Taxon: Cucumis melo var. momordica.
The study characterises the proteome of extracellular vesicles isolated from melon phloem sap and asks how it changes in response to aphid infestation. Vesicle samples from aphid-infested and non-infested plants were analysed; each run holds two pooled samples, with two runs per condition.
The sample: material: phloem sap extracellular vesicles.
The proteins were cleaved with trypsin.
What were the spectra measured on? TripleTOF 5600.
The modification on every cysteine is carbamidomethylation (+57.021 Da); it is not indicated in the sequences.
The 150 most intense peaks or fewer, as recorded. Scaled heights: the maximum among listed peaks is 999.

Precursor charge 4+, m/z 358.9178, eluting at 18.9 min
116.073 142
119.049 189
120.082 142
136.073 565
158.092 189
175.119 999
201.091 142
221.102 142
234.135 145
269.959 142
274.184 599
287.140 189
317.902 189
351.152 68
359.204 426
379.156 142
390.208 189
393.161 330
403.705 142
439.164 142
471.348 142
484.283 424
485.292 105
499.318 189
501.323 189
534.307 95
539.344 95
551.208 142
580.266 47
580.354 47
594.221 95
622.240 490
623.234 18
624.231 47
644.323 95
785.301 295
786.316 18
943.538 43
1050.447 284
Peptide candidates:
- M[Oxidation]HHEAYM[Oxidation]NLVR [98%]
Modified residues: oxidation on M1 and oxidation on M7
Molecular formula: C60H93N19O18S2
Monoisotopic mass: 1431.6387 Da
Matched intensity: 54%
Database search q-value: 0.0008
Protein match: Protein SIEVE ELEMENT OCCLUSION B (E6C27_scaffold501G001880, A0A5A7V141)
Position in protein: 295-305
Explained peaks: 136.073 [Imm-Y], 158.092 [y1-NH3], 175.119 [y1], 221.102 [b2-CH4SO], 274.184 [y2], 393.161 [b6²⁺], 484.283 [y4-NH3], 501.323 [y4], 551.208 [b4], 622.240 [b5], 785.301 [b6]